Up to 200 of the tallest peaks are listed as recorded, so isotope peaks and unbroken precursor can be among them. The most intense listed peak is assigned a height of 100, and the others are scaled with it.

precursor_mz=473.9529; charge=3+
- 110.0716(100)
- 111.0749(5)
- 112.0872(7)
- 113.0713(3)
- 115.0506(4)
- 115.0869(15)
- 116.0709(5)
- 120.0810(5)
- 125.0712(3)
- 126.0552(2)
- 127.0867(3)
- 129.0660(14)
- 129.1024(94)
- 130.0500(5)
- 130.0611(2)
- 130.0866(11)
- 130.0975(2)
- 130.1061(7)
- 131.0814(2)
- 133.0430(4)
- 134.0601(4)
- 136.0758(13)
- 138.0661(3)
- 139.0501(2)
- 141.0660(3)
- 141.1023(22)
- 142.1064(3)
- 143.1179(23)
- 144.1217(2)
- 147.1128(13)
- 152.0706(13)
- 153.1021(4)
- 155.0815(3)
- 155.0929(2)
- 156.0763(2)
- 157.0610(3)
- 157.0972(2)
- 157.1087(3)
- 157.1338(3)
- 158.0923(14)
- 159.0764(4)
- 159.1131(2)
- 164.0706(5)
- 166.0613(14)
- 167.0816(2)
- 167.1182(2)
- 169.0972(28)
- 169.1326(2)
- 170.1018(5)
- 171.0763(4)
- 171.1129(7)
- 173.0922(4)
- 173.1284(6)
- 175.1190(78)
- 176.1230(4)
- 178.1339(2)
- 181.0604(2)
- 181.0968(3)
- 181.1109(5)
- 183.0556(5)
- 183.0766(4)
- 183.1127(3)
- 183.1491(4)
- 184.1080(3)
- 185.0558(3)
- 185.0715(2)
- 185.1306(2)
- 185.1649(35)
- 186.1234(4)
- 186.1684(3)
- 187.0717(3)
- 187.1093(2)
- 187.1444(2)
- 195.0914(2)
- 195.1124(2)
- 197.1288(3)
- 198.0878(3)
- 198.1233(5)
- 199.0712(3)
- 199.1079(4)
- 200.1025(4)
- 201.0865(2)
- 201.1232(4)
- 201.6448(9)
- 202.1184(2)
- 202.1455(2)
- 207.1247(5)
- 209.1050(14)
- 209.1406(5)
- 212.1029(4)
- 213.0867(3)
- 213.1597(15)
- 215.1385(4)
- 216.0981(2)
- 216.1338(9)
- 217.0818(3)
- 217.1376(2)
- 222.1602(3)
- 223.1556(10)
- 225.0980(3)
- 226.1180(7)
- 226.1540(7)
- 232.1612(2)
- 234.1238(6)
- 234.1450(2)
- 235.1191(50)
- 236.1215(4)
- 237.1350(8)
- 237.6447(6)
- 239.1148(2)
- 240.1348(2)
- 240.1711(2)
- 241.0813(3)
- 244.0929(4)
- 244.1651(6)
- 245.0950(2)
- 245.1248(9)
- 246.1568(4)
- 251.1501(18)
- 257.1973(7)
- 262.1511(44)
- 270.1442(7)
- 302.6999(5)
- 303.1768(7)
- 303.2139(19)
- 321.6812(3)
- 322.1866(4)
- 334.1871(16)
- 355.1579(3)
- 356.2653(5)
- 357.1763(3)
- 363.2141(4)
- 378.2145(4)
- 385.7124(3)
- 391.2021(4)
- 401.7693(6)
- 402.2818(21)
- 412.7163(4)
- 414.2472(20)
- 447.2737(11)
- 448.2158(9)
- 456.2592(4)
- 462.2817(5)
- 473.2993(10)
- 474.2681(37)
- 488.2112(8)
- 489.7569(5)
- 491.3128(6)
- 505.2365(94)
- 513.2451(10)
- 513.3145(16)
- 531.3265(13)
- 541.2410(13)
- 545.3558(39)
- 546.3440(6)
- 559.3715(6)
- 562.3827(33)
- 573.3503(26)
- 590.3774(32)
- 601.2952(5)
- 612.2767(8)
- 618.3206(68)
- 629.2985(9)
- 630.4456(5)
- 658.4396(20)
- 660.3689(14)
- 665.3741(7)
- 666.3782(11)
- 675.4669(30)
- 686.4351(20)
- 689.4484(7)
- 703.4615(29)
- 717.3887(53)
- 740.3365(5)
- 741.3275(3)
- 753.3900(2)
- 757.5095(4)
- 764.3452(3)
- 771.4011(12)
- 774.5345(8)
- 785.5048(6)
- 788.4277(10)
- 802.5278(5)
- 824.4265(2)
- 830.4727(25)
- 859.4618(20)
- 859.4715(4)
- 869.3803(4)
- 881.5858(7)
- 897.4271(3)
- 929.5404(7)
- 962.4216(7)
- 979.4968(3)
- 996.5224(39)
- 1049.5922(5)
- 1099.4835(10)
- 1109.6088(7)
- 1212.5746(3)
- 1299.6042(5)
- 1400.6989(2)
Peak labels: 175.1190 [y1] | 262.1511 [y2] | 448.2158 [y4] | 505.2365 [y5] | 618.3206 [y6] | 717.3887 [y7] | 830.4727 [y8] | 929.5404 [y9] | 257.1973 [b2] | 129.1024 [b2++] | 491.3128 [b4] | 246.1568 [b4++] | 590.3774 [b5] | 703.4615 [b6] | 802.5278 [b7] | 401.7693 [b7++] | 157.1087 [y1-H2O] | 158.0923 [y1-NH3] | 245.1248 [y2-NH3] | 216.0981 [y4-NH3++] | 488.2112 [y5-NH3] | 601.2952 [y6-NH3] | 240.1711 [b2-NH3] | 237.6447 [b4-NH3++] | 573.3503 [b5-NH3] | 686.4351 [b6-NH3] | 785.5048 [b7-NH3] | 562.3827 [a5] | 675.4669 [a6] | 774.5345 [a7] | 115.0506 [int GG] | 143.1179 [int IG-CO] | 159.0764 [int GE-CO] | 171.1129 [int IG] | 185.1649 [int VI-CO] | 187.0717 [int GE] | 199.0712 [int ES-H2O] | 207.1247 [int PH-CO] | 209.1406 [int HV-CO] | 213.1597 [int VI] | 217.0818 [int ES] | 226.1540 [int KP] | 235.1191 [int PH] | 237.1350 [int HV] | 244.0929 [int GGE] | 334.1871 [int PHV] | 357.1763 [int IGGE] | 363.2141 [int KPH] | 447.2737 [int PHVI] | 462.2817 [int KPHV] | 546.3440 [int PHVIV] | 110.0716 [Imm-H] | 112.0872 [Imm-R-NH3] | 111.0749 [Imm-H iso1] | 144.1217 [int IG-CO iso1] | 176.1230 [y1 iso1] | 186.1684 [int VI-CO iso1] | 236.1215 [int PH iso1]
Match: KKPHVIVIGGESR
Chance of being right: 0.99
Molecular formula: C63H110N20O17
Precursor mass error: +0.8 ppm
Matched intensity: 53%
Bond coverage: 9 of 12
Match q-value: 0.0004
Measured neutral mass: 1418.837 Da

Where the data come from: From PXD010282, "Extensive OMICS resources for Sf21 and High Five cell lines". Species in the dataset: Spodoptera frugiperda and Trichoplusia ni. Recorded for this sample: strain: Sf21; material: cells; extract: tryptic peptides, high pH reversed-phase prefractionated; method: MaxQuant Andromeda peak list, HCD FTMS. Proteins were digested with trypsin. Fragments with a clear isotope pattern were recalculated as singly charged ions.